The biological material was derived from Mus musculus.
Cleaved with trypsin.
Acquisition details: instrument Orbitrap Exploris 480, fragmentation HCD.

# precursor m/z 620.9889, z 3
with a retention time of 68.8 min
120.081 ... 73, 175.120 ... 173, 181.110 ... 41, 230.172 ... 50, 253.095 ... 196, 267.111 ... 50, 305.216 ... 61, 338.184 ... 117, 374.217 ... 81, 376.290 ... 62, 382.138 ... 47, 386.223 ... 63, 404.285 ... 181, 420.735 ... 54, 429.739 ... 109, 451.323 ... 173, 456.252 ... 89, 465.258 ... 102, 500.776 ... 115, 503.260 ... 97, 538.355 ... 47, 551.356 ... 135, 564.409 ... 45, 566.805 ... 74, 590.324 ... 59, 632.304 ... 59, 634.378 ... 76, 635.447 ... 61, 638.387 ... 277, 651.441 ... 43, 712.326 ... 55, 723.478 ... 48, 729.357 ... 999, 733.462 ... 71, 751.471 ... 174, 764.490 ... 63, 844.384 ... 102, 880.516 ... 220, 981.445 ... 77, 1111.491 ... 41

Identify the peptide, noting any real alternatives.
[+304.2071]-VFSLEHDPEEAQR
Estimated probability: 0.99

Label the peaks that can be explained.
y1+ = 175.120, y3+ = 374.217, y4+ = 503.260, y5+ = 632.304, y6+ = 729.357, y7+ = 844.384, y8+ = 981.445, b1+ = 404.285, b2+ = 551.356, b3+ = 638.387, b4+ = 751.471, b5+ = 880.516, b7++ = 566.805, y6-NH3+ = 712.326, b4-H2O+ = 733.462, a1+ = 376.290, a4+ = 723.478, int HD = 253.095, int EH = 267.111, int EHD = 382.138, Imm-F = 120.081, whole tag = 305.216

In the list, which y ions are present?
y1, y3, y4, y5, y6, y7 and y8.

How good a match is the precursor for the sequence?
Referenced to the computed m/z of 620.9852, the error is +5.9 ppm.

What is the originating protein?
PH domain leucine-rich repeat-containing protein phosphatase 2 (Phlpp2, Q8BXA7), residues 914 to 926.

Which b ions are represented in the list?
b1, b2, b3, b4, b5 and b7.